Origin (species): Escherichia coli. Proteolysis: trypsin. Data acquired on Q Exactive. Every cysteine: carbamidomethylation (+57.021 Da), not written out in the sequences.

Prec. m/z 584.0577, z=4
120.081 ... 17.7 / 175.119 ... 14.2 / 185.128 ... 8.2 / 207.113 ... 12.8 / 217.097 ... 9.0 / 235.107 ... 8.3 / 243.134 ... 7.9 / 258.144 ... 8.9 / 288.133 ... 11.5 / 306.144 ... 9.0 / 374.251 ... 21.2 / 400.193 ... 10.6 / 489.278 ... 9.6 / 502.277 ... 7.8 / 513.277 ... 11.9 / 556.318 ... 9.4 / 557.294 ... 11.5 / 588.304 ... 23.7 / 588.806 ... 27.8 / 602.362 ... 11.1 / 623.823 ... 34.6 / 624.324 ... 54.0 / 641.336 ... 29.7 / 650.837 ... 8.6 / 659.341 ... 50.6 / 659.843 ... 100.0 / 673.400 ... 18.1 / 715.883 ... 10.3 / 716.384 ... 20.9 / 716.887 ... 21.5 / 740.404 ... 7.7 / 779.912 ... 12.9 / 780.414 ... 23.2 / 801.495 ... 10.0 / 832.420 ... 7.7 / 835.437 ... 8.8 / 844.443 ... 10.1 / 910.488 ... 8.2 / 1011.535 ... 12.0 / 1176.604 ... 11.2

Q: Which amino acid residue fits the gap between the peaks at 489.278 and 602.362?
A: Difference 113.084, in line with leucine or isoleucine (L/I) (residue mass 113.084).

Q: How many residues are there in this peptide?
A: A total of 23 residues.

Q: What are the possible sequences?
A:
- FSAVLEQGAIAAGSDDKAIDKAR	99%

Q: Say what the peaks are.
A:
175.119 y1
374.251 y3
489.278 y4
602.362 y5
673.400 y6
801.495 y7
588.304 y11^2+
623.823 y12^2+
659.341 y13^2+
715.883 y14^2+
779.912 y16^2+
235.107 b2
306.144 b3
832.420 b8
217.097 b2-18
288.133 b3-18
207.113 a2
185.128 int. AI
243.134 int. LE
258.144 int. SAV
120.081 immonium F
588.806 y11^2+ isotope
780.414 y16^2+ isotope